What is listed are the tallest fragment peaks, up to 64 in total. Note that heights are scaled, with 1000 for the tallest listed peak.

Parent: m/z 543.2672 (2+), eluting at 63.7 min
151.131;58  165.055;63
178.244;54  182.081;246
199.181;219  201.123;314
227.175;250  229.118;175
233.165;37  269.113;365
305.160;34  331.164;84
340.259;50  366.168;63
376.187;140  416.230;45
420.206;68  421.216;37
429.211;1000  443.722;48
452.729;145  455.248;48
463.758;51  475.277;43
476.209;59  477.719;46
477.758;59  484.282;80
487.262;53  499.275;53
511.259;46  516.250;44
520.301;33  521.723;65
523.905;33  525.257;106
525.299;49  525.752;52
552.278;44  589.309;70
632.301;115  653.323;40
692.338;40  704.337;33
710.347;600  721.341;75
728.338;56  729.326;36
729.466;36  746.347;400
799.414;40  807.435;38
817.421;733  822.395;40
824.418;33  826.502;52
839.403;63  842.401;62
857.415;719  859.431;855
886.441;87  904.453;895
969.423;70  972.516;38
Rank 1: DLFGRDLSY (confidence 0.99)
Modifications: none; Theoretical neutral mass: 1084.5189 Da; Bonds covered: 7 of 8; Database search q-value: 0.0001; From protein: Heterogeneous nuclear ribonucleoprotein F (HNRNPF, P52597); Organism: Homo sapiens; Measured neutral mass: 1084.520 Da
Peak assignments: y1 (182.08); y2 (269.11); y5 (653.32); y6 (710.35); y7 (857.42); y7^2 (429.21); b2 (229.12); b3 (376.19); b5 (589.31); b6 (704.34); b7 (817.42); b8 (904.45); b8^2 (452.73); y6-H2O (692.34); y7-H2O (839.40); y7-H2O^2 (420.21); b7-H2O (799.41); b8-H2O (886.44); b8-H2O^2 (443.72); a2 (201.12)

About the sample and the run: Origin (species): Homo sapiens. Conditions of this sample: material: CD34-enriched hematopoietic progenitor cells from mobilized blood; clinical group: benign (no hematological malignancy); extract: HLA class I peptides (W6/32 immunoaffinity); method: nano-LC-MS/MS, Orbitrap Fusion Lumos, CID, positive. Keep in mind that nobody digested this sample with a protease before measuring it. Ions fragmented via CID.